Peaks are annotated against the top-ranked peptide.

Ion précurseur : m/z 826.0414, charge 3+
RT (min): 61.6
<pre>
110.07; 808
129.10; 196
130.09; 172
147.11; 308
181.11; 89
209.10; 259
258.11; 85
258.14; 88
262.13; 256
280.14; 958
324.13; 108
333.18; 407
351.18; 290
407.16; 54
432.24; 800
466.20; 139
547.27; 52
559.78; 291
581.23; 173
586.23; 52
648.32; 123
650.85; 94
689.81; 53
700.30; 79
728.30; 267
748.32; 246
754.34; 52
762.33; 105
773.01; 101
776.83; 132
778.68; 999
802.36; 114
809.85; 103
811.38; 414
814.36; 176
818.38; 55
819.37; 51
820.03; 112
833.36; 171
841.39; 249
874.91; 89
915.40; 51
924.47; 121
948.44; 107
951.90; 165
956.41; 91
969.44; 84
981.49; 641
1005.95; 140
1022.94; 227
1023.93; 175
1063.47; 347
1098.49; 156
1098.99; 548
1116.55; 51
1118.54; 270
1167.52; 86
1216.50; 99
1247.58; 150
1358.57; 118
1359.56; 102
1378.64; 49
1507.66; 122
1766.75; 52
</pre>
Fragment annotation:
y1 +K 147.11
y3 +GE 333.18
y4 +V 432.24
y5 +D 547.27
y6 +T 648.32
y7 +Y 811.38
y8 +I 924.47
y9 +G 981.49
y10 +H 1118.54
y10 2+ 559.78
y11 +E 1247.58
y12 +M 1378.64
y12 2+ 689.81
y13 +E 1507.66
y13 2+ 754.34
y14 2+ +Q 818.38
y15 2+ +I 874.91
y16 2+ +F 948.44
y17 2+ +D 1005.95
y18 2+ +D 1063.47
y19 2+ +A 1098.99
y20 2+ +H 1167.52
y20 3+ 778.68
y21 3+ +A 802.36
b3 +AAH 280.14
b4 +A 351.18
b5 +D 466.20
b6 +D 581.23
b7 +F 728.30
b8 +I 841.39
b9 +Q 969.44
b10 +E 1098.49
b12 +ME 1358.57
b13 2+ +H 748.32
b14 2+ +G 776.83
b15 2+ +I 833.36
b18 2+ +YTD 1022.94
y1-H2O 129.10
y1-NH3 130.09
y2-H2O 258.14
y14-NH3 2+ 809.85
b3-H2O 262.13
b17-H2O 2+ 956.41
a7 700.30
precursor-H2O 3+ 820.03
int(AH-CO) 181.11
int(AH) 209.10
int(QE) 258.11
int(HAD) 324.13
H immonium 110.07
Ranked matches:
1) AAHADDFIQEMEHGIYTDVGEK, probability 99%
Modified residues: none; Mass error: +0.5 ppm; Bonds covered: 20 of 21

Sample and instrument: The sample is from Homo sapiens. The method of fragmentation was HCD.